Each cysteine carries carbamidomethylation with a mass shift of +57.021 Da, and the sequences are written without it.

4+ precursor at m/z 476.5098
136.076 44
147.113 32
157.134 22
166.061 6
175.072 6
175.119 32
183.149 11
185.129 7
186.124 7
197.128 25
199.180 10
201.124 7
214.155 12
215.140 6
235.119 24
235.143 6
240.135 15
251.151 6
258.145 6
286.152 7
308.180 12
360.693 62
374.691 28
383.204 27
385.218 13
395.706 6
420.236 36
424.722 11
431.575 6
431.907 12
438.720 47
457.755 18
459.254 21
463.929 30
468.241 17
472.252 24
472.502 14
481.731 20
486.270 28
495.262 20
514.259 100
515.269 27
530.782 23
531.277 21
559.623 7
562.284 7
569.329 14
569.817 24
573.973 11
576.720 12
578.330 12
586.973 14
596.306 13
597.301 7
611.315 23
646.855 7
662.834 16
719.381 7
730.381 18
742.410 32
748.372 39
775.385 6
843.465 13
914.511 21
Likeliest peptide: ERVEPHQLAIDRPSQK (99%)
Modified residues: none | Molecular formula: C81H135N27O26 | Calculated monoisotopic mass: 1902.0072 Da | Mass error: +1.5 ppm | Matched intensity: 54% | Bond coverage: 12 of 15 | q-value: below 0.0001 | Protein: Alpha-tubulin N-acetyltransferase 1 (ATAT1, Q5SQI0) | Taxon: Homo sapiens | Residues the ladder does not order: E1-R2, P13-Q15
Identified fragments: 514.259 (b4+), 438.720 (b7++), 748.372 (b6+), 147.113 (y1+), 463.929 (y12+++), 374.691 (b6++), 486.270 (a4+), 472.252 (p-NH3++++), 569.817 (y10-NH3++), 235.119 (internal-PH), 530.782 (b9++), 611.315 (b5+), 157.134 (internal-LA-CO), 914.511 (y8+), 459.254 (y4+), 495.262 (b8++), 457.755 (y8++), 730.381 (y6+), 472.502 (p-NH3++++ isotope), 569.329 (y10-H2O++), 385.218 (b3+), 843.465 (y7+), 578.330 (y10++), 308.180 (y5++), 646.855 (y11++), 286.152 (b2+), 185.129 (internal-LA), 258.145 (y2-NH3+), 431.575 (y11+++)

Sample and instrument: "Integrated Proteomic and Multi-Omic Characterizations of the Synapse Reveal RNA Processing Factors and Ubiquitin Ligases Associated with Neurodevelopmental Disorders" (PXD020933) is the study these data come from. Organisms in this study: Homo sapiens and Mus musculus. Sample details: strain: hiPSC-derived induced neurons; material: induced neurons; time: 3 weeks; extract: postsynaptic density fraction. The protein sample was treated with trypsin for digestion. The instrument was Q Exactive, and the fragmentation method was HCD.